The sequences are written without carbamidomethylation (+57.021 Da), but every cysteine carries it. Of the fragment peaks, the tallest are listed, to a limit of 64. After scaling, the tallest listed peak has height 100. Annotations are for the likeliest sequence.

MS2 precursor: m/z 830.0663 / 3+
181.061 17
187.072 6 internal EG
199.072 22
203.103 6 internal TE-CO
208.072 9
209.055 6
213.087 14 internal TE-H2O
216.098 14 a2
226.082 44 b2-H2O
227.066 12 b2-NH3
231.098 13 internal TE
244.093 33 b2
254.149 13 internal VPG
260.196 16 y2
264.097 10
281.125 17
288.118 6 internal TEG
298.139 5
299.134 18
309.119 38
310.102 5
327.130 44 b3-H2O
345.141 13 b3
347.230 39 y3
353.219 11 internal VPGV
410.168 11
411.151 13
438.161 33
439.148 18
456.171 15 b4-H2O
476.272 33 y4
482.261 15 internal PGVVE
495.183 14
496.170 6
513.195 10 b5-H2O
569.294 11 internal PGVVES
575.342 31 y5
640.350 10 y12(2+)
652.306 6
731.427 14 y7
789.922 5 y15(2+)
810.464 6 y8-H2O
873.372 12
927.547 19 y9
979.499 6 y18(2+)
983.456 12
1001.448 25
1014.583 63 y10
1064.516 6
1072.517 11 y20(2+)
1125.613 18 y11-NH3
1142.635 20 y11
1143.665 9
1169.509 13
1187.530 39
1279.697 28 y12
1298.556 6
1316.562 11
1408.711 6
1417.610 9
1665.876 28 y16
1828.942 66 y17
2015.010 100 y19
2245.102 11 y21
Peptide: ENTEGEYSGLEHQSVPGVVESLK
Conf.: secure
Could also be: n/a
Modifications: none
Elemental formula: C106H166N28O41
Mass error: +0.2 ppm
Intensity explained: 67%
Bonds covered: 16 of 22
From protein: Isocitrate dehydrogenase [NAD] subunit 1, mitochondrial (BJF96_g6384, A0A2J8BZZ0)
Protein positions: 164-186
Taxon: Verticillium dahliae
Measured neutral mass: 2487.177 Da
Residues the ladder does not order: E1-N2, G9-E11, V15-P16, G17-V18, L22-K23

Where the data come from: Organism: Verticillium dahliae JR2. Sample details: strain: JR2; material: mycelium; medium: potato dextrose medium; time: 72 h growth; extract: GFP-Trap affinity pull-down. Protease for the digest: trypsin. Acquired on Q Exactive HF. Fragments with a clear isotope pattern were recalculated as singly charged ions.